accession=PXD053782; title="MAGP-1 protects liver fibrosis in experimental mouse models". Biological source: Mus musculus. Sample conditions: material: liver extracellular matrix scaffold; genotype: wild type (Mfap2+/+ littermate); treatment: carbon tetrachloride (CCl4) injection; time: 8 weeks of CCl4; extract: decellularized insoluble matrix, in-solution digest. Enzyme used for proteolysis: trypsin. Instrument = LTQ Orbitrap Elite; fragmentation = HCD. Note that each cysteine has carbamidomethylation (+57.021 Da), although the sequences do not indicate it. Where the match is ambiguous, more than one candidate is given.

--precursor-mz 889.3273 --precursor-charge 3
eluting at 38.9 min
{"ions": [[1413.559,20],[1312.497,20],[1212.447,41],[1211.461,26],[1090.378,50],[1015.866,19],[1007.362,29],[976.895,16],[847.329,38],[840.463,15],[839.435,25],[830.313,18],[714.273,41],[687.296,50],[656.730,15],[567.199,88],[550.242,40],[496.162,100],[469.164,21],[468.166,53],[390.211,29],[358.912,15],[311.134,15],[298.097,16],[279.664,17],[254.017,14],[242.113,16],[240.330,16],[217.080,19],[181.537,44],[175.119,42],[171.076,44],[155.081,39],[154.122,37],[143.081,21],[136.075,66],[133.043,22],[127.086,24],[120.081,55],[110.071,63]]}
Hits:
#1 CSQ[Ammonia-loss]HAFCTDYTTGFCCHCQSR	likely, 70%
#2 anything else	long shot, 30%
Peak labels:
110.071,H immonium
120.081,F immonium
133.043,a1
136.075,Y immonium
175.119,y1
217.080,internal TD
298.097,internal CH
390.211,y3
468.166,a4
496.162,b4
550.242,y4
567.199,b5
687.296,y5
714.273,b6
830.313,b14++
847.329,y6
1007.362,y7
1090.378,b9
1211.461,y9
1312.497,y10
1413.559,y11